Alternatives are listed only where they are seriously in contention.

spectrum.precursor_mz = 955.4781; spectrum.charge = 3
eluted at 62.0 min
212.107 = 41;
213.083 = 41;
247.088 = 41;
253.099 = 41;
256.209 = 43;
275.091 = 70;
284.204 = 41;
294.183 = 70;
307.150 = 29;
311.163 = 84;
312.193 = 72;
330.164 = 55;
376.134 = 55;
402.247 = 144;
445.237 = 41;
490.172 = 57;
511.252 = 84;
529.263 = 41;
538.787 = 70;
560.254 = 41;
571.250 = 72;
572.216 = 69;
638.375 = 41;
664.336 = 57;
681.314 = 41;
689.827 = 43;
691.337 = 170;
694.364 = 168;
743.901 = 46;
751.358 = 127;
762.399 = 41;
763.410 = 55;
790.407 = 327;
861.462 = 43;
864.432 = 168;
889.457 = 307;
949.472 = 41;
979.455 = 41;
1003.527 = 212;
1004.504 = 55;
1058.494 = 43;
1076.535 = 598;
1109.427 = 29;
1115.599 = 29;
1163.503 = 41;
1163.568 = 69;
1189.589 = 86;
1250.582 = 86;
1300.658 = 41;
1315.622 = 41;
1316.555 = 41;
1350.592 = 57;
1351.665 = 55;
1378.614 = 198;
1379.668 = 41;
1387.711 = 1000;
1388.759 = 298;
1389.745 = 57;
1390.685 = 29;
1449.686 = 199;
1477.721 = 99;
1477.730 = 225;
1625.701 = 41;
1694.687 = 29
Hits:
#1 RIEEYVVNC[+57.0215]SQVPTLPDISFDLGGR: near certain, 99%
Chemical formula: C125H198N34O41S
Precursor error: -1.7 ppm
Explained intensity: 53%
Cleavages seen: 12 of 24
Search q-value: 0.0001
Observed mass: 2863.412 Da
Matched peaks: {"int(PTL-H2O)": 294.183, "int(PTL)": 312.193, "y4": 402.247, "b7^2": 445.237, "int(NC[+57.0215]SQ)": 490.172, "b4-NH3": 511.252, "y6": 664.336, "b11-NH3^2": 681.314, "b11^2": 689.827, "b5": 691.337, "y13^2": 694.364, "y14^2": 743.901, "y7": 751.358, "b6": 790.407, "precursor-H2O^3": 949.472, "b8": 1003.527, "y10": 1076.535, "b9": 1163.568, "b10": 1250.582, "y13": 1387.711, "b12": 1477.721}

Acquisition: The protease here was trypsin.